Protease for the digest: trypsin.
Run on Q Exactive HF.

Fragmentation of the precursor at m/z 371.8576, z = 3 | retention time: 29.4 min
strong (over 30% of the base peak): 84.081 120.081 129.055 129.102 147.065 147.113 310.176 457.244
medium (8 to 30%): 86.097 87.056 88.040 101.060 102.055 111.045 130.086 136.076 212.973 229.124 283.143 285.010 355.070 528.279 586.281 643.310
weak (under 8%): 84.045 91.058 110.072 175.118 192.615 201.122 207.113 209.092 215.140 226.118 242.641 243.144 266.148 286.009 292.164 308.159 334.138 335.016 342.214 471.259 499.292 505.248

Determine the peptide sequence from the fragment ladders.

Neutral mass 1112.551 Da (precursor m/z 371.8576, 3+).

y series, C-terminal end first, starting from the mass of water plus a proton (19.018):
y1 147.113: +128.095 = K
y2 310.176: +163.063 = Y
y3 457.244: +147.068 = F
y4 528.279: +71.035 = A
y5 643.310: +115.031 = D
Remaining mass between the last y ion and MH+: 470.25 = a stretch of undetermined residues

b series read N-terminus first; origin at a proton (1.007):
b2 243.144: +242.137 = possibly E + L/I, or K + N
b3 342.214: +99.070 = V
b4 471.259: +129.045 = E
b5 586.281: +115.022 = D

Sequence with mass gaps: [242.137 Da]VEDAFYK.

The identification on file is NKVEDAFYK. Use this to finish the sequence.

NK weighs 242.138, for the gap of 242.137.
The whole peptide comes to 1112.550 Da, against 1112.551 measured.

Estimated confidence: confident
Identified fragments: immonium E-H2O at 84.045 | immonium K-NH3 at 84.081 | a1 at 87.056 | immonium D at 88.040 | immonium E at 102.055 | immonium F at 120.081 | y1-H2O at 129.102 | y1-NH3 at 130.086 | immonium Y at 136.076 | y1 at 147.113 | b2-NH3 at 226.118 | y3^2 at 229.124 | b2 at 243.144 | y2-H2O at 292.164 | y2 at 310.176 | DAF internal at 334.138 | b3 at 342.214 | y3 at 457.244 | b4 at 471.259 | y4 at 528.279 | b5 at 586.281 | y5 at 643.310